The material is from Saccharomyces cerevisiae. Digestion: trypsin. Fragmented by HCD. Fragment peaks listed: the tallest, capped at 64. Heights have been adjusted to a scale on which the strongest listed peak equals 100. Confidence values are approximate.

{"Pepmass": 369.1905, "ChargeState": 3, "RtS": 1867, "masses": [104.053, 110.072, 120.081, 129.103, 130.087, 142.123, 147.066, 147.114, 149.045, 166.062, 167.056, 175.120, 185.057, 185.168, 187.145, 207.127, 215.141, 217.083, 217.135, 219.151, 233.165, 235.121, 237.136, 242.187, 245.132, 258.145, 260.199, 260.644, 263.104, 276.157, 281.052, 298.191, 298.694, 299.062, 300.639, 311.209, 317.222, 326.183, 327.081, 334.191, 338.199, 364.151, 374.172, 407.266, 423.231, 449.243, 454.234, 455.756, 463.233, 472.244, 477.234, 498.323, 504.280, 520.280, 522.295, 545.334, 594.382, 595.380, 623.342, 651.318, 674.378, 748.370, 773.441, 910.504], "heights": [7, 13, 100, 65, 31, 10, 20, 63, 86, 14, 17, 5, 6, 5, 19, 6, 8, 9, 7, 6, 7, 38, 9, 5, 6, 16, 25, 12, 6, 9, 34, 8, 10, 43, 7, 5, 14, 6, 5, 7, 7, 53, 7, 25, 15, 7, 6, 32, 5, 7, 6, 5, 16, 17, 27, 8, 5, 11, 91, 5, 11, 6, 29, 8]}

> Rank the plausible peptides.
DDKLNPFEK [0.99]

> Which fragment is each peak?
| m/z | ion |
|---|---|
| 147.114 | y1 |
| 276.157 | y2 |
| 423.231 | y3 |
| 520.280 | y4 |
| 260.644 | y4^2+ |
| 472.244 | b4 |
| 129.103 | y1-18 |
| 130.087 | y1-17 |
| 258.145 | y2-18 |
| 454.234 | b4-18 |
| 374.172 | int(PFE) |
| 120.081 | immonium F |

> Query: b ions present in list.
b4.

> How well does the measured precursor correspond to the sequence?
m/z (calc) = 369.1890; error = +4.1 ppm.

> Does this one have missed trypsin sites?
The missed-cleavage count is 1, with no cut after K3.